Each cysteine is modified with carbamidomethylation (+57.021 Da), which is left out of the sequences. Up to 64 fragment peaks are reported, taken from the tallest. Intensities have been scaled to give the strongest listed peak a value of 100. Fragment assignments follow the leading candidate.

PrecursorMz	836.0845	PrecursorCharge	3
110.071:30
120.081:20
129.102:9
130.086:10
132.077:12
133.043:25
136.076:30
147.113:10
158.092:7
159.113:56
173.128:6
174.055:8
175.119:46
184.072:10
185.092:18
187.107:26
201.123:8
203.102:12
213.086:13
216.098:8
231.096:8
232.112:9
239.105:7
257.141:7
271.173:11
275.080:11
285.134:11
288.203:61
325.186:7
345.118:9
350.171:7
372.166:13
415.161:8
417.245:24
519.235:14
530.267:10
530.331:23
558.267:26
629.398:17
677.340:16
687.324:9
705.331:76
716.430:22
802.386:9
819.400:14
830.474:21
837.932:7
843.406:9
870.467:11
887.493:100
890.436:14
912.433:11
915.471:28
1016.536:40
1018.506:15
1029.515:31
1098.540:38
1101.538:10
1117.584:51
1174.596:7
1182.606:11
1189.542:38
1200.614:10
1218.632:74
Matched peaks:
y1: 175.12
y2: 288.20
y3: 417.25
y4: 530.33
y5: 629.40
y6: 716.43
y7: 830.47
y8: 887.49
y9: 1016.54
y10: 1117.58
y11: 1218.63
b2: 187.11
b3: 350.17
b5: 558.27
b6: 705.33
b7: 802.39
b8: 915.47
b9: 1029.52
b10: 1189.54
y1-NH3: 158.09
y2-NH3: 271.17
y8-NH3: 870.47
y11-H2O: 1200.61
b6-H2O: 687.32
a2: 159.11
a6: 677.34
int. VT-CO: 173.13
int. TT-H2O: 185.09
int. VT: 201.12
int. TT: 203.10
int. TE-H2O: 213.09
int. TE: 231.10
int. HF-CO: 257.14
int. NC: 275.08
int. HF: 285.13
int. PIN: 325.19
int. YAH: 372.17
int. YAHF: 519.24
imm. H: 110.07
imm. F: 120.08
imm. C(cam): 133.04
imm. Y: 136.08
Call: SVYAHFPINCVTTEGNSVIEIR [very strong]
Modified residues: only the fixed ones
Theoretical neutral mass: 2505.2322 Da
Explained intensity: 81%
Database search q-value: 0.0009
Species: Spodoptera frugiperda
Stretches of unproven order: S1-V2, A4-H5

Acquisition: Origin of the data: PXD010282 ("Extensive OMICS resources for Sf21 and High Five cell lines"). The study's record names Spodoptera frugiperda and Trichoplusia ni. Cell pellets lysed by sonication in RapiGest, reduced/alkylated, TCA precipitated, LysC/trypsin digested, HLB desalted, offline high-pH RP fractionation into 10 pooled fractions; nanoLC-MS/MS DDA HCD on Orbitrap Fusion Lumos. Recorded for this sample: strain: Sf21; material: cells; extract: tryptic peptides, high pH reversed-phase prefractionated; method: MaxQuant Andromeda peak list, HCD FTMS. The protease here was trypsin. Fragment m/z values are singly charged equivalents where a charge could be assigned, and as recorded otherwise.